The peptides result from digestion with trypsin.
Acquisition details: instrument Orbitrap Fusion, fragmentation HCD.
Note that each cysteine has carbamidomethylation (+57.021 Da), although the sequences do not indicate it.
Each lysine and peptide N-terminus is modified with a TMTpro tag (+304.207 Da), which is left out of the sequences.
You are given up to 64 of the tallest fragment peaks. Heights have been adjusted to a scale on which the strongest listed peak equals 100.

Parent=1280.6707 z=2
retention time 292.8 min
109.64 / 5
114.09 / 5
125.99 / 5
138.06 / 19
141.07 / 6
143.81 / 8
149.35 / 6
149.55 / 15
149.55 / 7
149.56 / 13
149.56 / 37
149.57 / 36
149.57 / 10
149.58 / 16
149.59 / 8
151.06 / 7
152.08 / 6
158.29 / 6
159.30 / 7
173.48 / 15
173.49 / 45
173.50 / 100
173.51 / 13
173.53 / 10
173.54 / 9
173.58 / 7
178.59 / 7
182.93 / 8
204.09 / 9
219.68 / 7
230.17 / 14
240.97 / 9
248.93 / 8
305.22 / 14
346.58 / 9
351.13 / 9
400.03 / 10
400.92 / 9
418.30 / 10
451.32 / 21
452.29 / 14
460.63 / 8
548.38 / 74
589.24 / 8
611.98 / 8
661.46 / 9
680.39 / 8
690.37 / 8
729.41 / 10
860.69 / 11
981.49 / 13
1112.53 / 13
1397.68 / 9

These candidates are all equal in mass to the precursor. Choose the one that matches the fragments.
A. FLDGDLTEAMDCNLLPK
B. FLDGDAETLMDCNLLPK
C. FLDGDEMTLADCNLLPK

Option C, FLDGDEMTLADCNLLPK.

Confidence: confident
Interpreted peaks: 548.38 (y2), 451.32 (y1), 452.29 (b1), 305.22 (cleaved tag), 981.49 (b6), 1112.53 (b7), 661.46 (y3), 1397.68 (b10), 680.39 (b3)